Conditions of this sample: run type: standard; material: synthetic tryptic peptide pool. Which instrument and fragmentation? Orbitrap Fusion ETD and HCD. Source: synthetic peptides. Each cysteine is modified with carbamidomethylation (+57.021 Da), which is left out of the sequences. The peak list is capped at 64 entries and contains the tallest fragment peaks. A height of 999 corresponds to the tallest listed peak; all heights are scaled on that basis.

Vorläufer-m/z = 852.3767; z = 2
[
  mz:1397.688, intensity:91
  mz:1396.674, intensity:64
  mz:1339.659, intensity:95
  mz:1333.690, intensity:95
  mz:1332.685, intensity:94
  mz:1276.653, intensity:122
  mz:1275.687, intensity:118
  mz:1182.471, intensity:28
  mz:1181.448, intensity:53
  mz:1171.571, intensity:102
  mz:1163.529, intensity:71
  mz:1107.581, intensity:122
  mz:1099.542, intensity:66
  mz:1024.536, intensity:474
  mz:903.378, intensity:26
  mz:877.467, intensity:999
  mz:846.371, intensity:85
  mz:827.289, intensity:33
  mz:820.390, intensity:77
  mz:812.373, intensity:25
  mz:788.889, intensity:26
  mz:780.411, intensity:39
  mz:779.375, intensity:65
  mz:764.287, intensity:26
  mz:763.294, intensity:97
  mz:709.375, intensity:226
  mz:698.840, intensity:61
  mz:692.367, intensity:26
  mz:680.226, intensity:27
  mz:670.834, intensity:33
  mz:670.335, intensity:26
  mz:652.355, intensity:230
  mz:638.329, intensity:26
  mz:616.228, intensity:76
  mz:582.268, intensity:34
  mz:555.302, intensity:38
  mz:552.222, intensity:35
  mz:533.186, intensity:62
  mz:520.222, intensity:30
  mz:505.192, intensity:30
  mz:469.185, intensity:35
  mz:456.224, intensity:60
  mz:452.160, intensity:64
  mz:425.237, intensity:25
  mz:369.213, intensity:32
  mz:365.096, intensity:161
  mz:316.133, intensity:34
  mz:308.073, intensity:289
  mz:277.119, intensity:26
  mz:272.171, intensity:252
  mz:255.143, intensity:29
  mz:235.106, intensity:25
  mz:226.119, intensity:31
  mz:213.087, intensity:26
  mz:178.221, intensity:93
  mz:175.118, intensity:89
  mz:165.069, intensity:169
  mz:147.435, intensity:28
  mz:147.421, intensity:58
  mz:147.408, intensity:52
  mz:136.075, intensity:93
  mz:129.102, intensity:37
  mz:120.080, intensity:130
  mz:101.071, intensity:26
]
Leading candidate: M(+15.99)CGPAM(+15.99)FPAGPPWPR (high, 99%)
Formula: C76H110N20O19S3; Calculated mass: 1702.7418 Da; Precursor mass error: -1.7 ppm; Matched intensity: 71%; Cleavages seen: 11 of 14; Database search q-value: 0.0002; Neutral mass: 1702.739 Da
Assigned peaks:
y_1: 175.118
y_2: 272.171
y_4: 555.302
y_5: 652.355
y_6: 709.375
y_7: 780.411
y_8: 877.467
y_9: 1024.536
y_10: 1171.571
y_12: 1339.659
y_12^2+: 670.335
y_13: 1396.674
y_13^2+: 698.840
b_2: 308.073
b_3: 365.096
b_5: 533.186
b_6: 680.226
b_7: 827.289
y_2-NH3: 255.143
y_10-CH4SO: 1107.581
y_12-CH4SO^2+: 638.329
y_13-CH4SO: 1332.685
b_5-CH4SO: 469.185
b_6-CH4SO: 616.228
b_7-CH4SO: 763.294
a_5: 505.192
int. GPA: 226.119
int. PAM(+15.99): 316.133
imm(F): 120.080
y_12^2+ isotope: 670.834
b_7-CH4SO isotope: 764.287
y_13-CH4SO isotope: 1333.690
y_13 isotope: 1397.688